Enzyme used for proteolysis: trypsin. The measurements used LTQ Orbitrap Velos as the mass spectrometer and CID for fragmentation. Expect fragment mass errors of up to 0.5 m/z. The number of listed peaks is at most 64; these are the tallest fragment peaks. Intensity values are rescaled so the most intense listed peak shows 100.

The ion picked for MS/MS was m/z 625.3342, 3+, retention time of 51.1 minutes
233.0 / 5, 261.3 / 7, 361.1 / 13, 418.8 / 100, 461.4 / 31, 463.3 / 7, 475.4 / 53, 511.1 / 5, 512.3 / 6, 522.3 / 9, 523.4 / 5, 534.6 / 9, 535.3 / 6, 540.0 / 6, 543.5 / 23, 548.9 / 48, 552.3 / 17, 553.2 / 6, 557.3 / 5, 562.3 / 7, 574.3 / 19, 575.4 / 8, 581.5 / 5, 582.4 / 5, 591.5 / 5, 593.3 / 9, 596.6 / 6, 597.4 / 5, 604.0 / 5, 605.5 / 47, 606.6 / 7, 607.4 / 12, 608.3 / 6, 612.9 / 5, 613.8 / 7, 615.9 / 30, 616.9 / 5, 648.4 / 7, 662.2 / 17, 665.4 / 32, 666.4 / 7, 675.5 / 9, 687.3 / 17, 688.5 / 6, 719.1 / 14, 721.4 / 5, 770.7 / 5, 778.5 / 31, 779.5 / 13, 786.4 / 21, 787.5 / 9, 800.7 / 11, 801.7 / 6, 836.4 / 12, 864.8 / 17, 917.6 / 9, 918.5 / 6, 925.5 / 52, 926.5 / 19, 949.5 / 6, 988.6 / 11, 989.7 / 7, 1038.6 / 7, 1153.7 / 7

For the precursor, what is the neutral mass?
Evaluating 3 × (m/z − 1.00728) gives 1872.981 Da.

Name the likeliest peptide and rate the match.
* RLDHAQDIFLLNYQK (confidence 99%)

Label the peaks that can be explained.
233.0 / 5 unassigned, 261.3 / 7 unassigned, 361.1 / 13 b6^2, 418.8 / 100 b7^2, 461.4 / 31 unassigned, 463.3 / 7 y7^2, 475.4 / 53 b8^2, 511.1 / 5 unassigned, 512.3 / 6 unassigned, 522.3 / 9 b4, 523.4 / 5 unassigned, 534.6 / 9 unassigned, 535.3 / 6 unassigned, 540.0 / 6 unassigned, 543.5 / 23 unassigned, 548.9 / 48 b9^2, 552.3 / 17 y4, 553.2 / 6 y4 isotope, 557.3 / 5 unassigned, 562.3 / 7 unassigned, 574.3 / 19 unassigned, 575.4 / 8 unassigned, 581.5 / 5 unassigned, 582.4 / 5 unassigned, 591.5 / 5 unassigned, 593.3 / 9 b5, 596.6 / 6 unassigned, 597.4 / 5 unassigned, 604.0 / 5 unassigned, 605.5 / 47 b10^2, 606.6 / 7 unassigned, 607.4 / 12 unassigned, 608.3 / 6 unassigned, 612.9 / 5 unassigned, 613.8 / 7 unassigned, 615.9 / 30 unassigned, 616.9 / 5 unassigned, 648.4 / 7 y5-NH3, 662.2 / 17 b11^2, 665.4 / 32 y5, 666.4 / 7 y5 isotope, 675.5 / 9 unassigned, 687.3 / 17 unassigned, 688.5 / 6 unassigned, 719.1 / 14 b12^2, 721.4 / 5 b6, 770.7 / 5 unassigned, 778.5 / 31 y6, 779.5 / 13 y6 isotope, 786.4 / 21 unassigned, 787.5 / 9 unassigned, 800.7 / 11 b13^2, 801.7 / 6 unassigned, 836.4 / 12 b7, 864.8 / 17 b14^2, 917.6 / 9 unassigned, 918.5 / 6 unassigned, 925.5 / 52 y7, 926.5 / 19 y7 isotope, 949.5 / 6 b8, 988.6 / 11 unassigned, 989.7 / 7 unassigned, 1038.6 / 7 y8, 1153.7 / 7 y9

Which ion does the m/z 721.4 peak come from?
The peak at m/z 721.4 is the ion b6, which here means the first 6 residues (RLDHAQ), charge 1+.

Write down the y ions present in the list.
y4, y5, y6, y7, y8 and y9.